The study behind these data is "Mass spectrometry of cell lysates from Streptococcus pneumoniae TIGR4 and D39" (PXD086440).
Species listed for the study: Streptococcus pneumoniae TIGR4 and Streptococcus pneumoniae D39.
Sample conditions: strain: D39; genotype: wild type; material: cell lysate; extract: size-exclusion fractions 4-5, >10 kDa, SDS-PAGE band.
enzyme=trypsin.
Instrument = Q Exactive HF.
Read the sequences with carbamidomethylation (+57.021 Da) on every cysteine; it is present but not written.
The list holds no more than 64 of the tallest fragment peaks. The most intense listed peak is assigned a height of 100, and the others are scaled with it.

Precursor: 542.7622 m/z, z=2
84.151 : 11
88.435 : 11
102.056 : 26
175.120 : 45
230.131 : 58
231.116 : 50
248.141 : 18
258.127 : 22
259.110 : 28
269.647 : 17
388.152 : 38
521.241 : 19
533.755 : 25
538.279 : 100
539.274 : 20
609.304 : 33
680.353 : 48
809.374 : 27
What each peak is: 175.120: y1 +R | 538.279: y4 +PHE | 269.647: y4++ | 609.304: y5 +A | 680.353: y6 +A | 521.241: y4-NH3 | 258.127: b2-H2O | 259.110: b2-NH3 | 388.152: b3-NH3 | 248.141: a2 | 533.755: precursor-H2O++ | 102.056: imm E
Sequence: QFEAAPHER
Confidence: secure
Not ruled out: none in contention
Formula: C47H69N15O15 | Monoisotopic mass: 1083.5098 Da | Explained intensity: 70% | Protein: Tyrosine--tRNA ligase (tyrS, Q04I74) | Taxon: Streptococcus pneumoniae | Residues whose order the peaks leave open: Q1-E3, P6-E8